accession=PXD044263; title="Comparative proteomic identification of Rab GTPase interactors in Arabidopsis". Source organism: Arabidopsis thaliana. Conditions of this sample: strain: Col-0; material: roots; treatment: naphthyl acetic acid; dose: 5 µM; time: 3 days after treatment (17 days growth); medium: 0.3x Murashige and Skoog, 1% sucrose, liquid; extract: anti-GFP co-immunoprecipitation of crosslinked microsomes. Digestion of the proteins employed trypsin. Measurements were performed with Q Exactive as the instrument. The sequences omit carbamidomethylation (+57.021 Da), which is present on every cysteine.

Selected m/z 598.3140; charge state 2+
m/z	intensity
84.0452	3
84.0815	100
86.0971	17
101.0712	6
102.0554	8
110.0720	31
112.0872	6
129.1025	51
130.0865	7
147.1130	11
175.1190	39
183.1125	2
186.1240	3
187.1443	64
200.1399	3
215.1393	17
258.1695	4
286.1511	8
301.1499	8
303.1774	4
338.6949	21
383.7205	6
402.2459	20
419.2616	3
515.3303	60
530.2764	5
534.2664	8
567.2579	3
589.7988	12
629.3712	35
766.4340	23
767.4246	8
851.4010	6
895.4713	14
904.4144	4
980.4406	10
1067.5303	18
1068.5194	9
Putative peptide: KGDEHNIVQR
Confidence: 99%
Precursor mass error: +2.4 ppm
Intensity explained: 66%
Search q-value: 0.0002
Order not fixed by the main ion series: none
Peaks accounted for:
84.0452	3	Imm-E-H2O
84.0815	100	Imm-K-NH3
86.0971	17	Imm-L/I
101.0712	6	Imm-Q
102.0554	8	Imm-E
110.0720	31	Imm-H
112.0872	6	Imm-R-NH3
129.1025	51	?
130.0865	7	?
147.1130	11	?
175.1190	39	y1
183.1125	2	?
186.1240	3	b2
187.1443	64	?
200.1399	3	?
215.1393	17	?
258.1695	4	?
286.1511	8	y2-NH3
301.1499	8	b3
303.1774	4	y2
338.6949	21	?
383.7205	6	y6++
402.2459	20	y3
419.2616	3	?
515.3303	60	y4
530.2764	5	?
534.2664	8	y9++
567.2579	3	b5
589.7988	12	precursor-NH3++
629.3712	35	y5
766.4340	23	y6
767.4246	8	?
851.4010	6	?
895.4713	14	y7
904.4144	4	?
980.4406	10	?
1067.5303	18	y9
1068.5194	9	?